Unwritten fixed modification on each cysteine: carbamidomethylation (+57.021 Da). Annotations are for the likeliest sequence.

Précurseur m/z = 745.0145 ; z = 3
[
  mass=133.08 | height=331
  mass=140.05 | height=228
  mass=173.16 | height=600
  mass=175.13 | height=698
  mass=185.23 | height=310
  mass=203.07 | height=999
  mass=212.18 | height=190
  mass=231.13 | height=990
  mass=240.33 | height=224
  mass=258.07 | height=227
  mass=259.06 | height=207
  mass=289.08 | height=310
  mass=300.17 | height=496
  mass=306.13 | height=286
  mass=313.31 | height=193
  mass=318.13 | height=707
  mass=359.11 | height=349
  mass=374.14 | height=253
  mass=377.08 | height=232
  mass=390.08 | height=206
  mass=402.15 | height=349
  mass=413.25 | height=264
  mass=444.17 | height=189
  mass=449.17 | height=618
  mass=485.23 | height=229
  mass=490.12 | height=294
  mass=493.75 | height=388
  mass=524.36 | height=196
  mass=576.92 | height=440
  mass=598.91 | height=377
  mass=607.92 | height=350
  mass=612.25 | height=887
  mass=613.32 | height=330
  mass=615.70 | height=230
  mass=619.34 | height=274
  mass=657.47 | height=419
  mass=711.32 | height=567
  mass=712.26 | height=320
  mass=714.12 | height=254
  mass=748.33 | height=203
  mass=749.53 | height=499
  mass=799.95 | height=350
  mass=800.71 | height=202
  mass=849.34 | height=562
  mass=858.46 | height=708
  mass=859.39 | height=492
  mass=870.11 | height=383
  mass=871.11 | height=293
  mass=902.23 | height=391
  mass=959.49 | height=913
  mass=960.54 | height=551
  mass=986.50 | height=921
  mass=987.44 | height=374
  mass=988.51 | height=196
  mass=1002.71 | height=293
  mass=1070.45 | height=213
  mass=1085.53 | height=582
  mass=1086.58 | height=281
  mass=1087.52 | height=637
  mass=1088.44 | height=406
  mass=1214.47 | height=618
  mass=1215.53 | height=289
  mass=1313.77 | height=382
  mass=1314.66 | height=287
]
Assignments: 175.13 (y1); 203.07 (a2); 231.13 (b2); 300.17 (b3-H2O); 318.13 (b3); 413.25 (b4-H2O); 490.12 (y4); 493.75 (y8^2); 607.92 (y10^2); 619.34 (y5); 657.47 (y11^2); 711.32 (y19^3); 714.12 (y12^2); 748.33 (y6); 749.53 (y13^2); 799.95 (y14^2); 849.34 (y7); 902.23 (y16^2); 986.50 (y8); 987.44 (y8 13C); 1085.53 (y9); 1086.58 (y9 13C); 1214.47 (y10); 1215.53 (y10 13C)
Candidate: TESLGM[Oxidation]TALVEVHTEEEADR, 99%
Molecular formula: C91H149N25O38S; Calculated mass: 2232.0216 Da; Bond coverage: 16 of 19; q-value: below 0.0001; From protein: Indole-3-glycerol phosphate synthase (trpC, A0QX95); Location: 158-177; Species: Mycolicibacterium smegmatis; Order taken from the database: G5-M6, E17-D19

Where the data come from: Organism: Mycolicibacterium smegmatis. Recorded for this sample: material: whole cells; medium: Middlebrook 7H9; time: mid-exponential phase (OD600 0.8); genotype: nagA deletion mutant. Proteolysis was carried out with trypsin. Measurements were performed with Orbitrap Fusion as the instrument. Expect fragment mass errors of up to 0.5 m/z.